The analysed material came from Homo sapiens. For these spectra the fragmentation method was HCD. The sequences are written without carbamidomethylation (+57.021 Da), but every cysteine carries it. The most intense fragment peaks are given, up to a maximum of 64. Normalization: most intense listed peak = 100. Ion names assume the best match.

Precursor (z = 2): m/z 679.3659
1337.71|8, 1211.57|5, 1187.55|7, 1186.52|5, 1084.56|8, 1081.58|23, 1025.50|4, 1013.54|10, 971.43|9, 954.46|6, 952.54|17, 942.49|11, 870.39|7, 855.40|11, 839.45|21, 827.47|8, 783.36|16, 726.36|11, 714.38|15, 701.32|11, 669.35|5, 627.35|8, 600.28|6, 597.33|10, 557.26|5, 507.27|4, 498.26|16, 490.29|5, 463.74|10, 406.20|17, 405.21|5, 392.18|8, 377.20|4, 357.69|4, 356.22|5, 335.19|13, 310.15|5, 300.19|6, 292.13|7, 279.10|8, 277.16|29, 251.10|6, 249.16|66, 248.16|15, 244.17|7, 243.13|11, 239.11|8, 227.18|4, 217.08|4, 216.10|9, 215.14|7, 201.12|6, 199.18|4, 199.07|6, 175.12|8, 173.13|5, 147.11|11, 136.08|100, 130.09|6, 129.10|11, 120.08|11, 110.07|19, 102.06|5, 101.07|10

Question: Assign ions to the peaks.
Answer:
102.06	immonium E
129.10	y1-H2O
130.09	y1-NH3
136.08	immonium Y
147.11	y1
199.18	int IL-CO
215.14	int LE-CO
227.18	int IL
243.13	int LE
248.16	y2
249.16	a2
251.10	int YS
277.16	b2
335.19	y3
356.22	int LEI
392.18	int EVY
406.20	b3
498.26	y4
597.33	y5
726.36	y6
839.45	y7
952.54	y8
1081.58	y9

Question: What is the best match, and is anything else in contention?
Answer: YLEILEVYSTK (0.99)